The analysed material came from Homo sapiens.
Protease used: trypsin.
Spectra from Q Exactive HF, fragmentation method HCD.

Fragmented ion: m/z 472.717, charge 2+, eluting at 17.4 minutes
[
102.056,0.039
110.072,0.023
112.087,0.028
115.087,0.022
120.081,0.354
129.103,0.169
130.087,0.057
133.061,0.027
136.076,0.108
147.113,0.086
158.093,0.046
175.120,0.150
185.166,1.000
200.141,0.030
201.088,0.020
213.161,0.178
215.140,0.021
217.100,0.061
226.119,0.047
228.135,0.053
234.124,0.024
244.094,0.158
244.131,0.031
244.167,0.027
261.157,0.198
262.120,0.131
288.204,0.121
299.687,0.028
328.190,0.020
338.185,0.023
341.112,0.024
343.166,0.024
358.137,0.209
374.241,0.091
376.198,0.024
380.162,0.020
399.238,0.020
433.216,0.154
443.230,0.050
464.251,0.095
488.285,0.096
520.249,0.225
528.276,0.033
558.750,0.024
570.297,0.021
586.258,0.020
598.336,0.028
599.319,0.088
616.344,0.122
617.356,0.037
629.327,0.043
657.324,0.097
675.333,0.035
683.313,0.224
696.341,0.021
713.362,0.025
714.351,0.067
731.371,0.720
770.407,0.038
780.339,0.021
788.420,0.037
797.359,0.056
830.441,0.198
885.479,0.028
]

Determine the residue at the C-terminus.
Arginine, symbol R.

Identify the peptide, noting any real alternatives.
FNYSGSGGR
Match confidence: 99%

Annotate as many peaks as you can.
- 120.081: F immonium
- 520.249: y6
- 683.313: y7
- 433.216: y5
- 175.120: y1
- 262.120: b2
- 136.076: Y immonium
- 797.359: y8
- 158.093: y1-NH3
- 112.087: R-NH3 immonium
- 234.124: a2
- 376.198: y4
Another precursor seems to contribute: LVDQNLNK (2+), giving y1 147.113, b2 213.161, y2 261.157, b3 328.190, y3 374.241, y4 488.285, y5 616.344, y6 731.371, y7 830.441